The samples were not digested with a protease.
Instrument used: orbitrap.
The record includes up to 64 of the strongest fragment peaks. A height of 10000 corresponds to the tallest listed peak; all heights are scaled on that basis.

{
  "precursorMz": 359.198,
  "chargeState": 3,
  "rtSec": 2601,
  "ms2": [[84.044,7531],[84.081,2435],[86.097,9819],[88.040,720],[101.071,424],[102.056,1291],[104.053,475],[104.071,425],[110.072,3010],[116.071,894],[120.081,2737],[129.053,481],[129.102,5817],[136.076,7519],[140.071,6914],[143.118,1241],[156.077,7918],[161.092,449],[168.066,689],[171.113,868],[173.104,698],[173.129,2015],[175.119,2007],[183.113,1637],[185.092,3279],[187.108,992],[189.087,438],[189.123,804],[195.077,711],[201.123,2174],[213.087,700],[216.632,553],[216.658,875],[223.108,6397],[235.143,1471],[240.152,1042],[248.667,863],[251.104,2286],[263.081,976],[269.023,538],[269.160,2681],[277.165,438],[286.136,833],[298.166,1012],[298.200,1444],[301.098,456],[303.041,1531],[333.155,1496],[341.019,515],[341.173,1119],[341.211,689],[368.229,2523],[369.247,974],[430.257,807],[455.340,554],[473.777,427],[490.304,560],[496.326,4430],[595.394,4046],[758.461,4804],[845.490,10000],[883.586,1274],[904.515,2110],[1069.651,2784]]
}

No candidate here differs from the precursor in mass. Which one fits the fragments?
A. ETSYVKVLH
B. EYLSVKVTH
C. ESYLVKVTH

Candidate A: ETSYVKVLH. Looking at matched b and y ions, we get 10 for A, 2 for B and 3 for C.

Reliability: confident, 99%
Ions assigned: 84.044: E-H2O immonium; 84.081: K-NH3 immonium; 86.097: L/I immonium; 102.056: a1; 110.072: H immonium; 136.076: Y immonium; 156.077: y1; 161.092: int TS-CO; 189.087: int TS; 213.087: b2-H2O; 223.108: int SY-CO; 240.152: y4-NH3^2+; 248.667: y4^2+; 251.104: int SY; 269.160: y2; 298.200: y5^2+; 368.229: y3; 473.777: y8^2+; 490.304: int YVKV; 496.326: y4; 595.394: y5; 758.461: y6; 845.490: y7